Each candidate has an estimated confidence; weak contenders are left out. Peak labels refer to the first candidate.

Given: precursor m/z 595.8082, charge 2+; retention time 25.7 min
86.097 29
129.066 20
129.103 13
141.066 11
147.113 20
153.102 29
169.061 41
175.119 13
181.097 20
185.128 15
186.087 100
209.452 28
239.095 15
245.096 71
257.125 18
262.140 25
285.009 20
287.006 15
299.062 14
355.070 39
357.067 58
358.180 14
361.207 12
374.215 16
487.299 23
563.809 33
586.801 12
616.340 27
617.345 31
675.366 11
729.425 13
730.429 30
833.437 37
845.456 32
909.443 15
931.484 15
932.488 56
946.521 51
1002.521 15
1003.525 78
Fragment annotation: y1 +K 147.113 | y2 +D 262.140 | y3 +V 361.207 | y7 675.366 | y9 +GT 833.437 | y10 +L 946.521 | b2 +PM[Oxidation] 245.096 | b3 +L 358.180 | y1-H2O 129.103 | b2-CH4SO 181.097 | precursor-CH4SO++ 563.809 | precursor-H2O++ 586.801 | Imm-L/I 86.097
Candidates:
1. PM[Oxidation]LGTTGGVVDK, very strong
Modifications: oxidation on M2; Chemical formula: C50H87N13O18S; Monoisotopic mass: 1189.6013 Da; Bonds covered: 6 of 11; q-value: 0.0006; Protein match: Large ribosomal subunit protein uL24 (rplX, Q0K630); Protein's organism: Cupriavidus necator; Peptide ends: one end was not made by the enzyme

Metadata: Organism: Cupriavidus necator H16. Experimental condition: strain: H16 (DSM 428); genome: GCA_000009285.2; material: whole cells; setting: chemostat steady state; medium: minimal medium, ammonium limitation (fructose carbon source); dilution rate: 0.25 per hour. For digestion, trypsin was used. Fragment spectra were generated by HCD and measured on Q Exactive HF.